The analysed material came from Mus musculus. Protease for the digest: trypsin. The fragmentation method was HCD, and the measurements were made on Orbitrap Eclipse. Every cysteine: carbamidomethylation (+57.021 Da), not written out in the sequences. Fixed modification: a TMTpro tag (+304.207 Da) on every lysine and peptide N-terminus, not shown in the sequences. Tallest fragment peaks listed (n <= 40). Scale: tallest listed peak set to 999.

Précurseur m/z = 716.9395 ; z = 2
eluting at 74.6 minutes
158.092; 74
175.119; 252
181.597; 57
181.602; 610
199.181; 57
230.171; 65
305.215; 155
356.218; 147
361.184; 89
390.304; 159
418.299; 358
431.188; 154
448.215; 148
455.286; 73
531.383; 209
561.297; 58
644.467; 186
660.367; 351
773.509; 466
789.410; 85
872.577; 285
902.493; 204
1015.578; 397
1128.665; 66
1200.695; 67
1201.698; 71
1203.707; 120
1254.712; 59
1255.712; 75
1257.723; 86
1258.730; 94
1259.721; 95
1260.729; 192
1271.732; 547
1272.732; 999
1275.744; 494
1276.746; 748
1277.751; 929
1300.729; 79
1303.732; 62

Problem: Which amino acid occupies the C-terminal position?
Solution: Arginine [R].

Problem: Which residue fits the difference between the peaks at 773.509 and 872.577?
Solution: Difference 99.068, in line with valine (V) (residue mass 99.068).

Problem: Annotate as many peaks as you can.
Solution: 158.09 y1-NH3, 175.12 y1, 305.22 tag ion, 356.22 int LLE, 361.18 y3, 390.30 a1, 418.30 b1, 431.19 y4-NH3, 448.22 y4, 455.29 int LLEV, 531.38 b2, 561.30 y5, 644.47 b3, 660.37 y6, 773.51 b4, 789.41 y7, 872.58 b5, 902.49 y8, 1015.58 y9

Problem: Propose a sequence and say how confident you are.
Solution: LLLEVISGER (99%)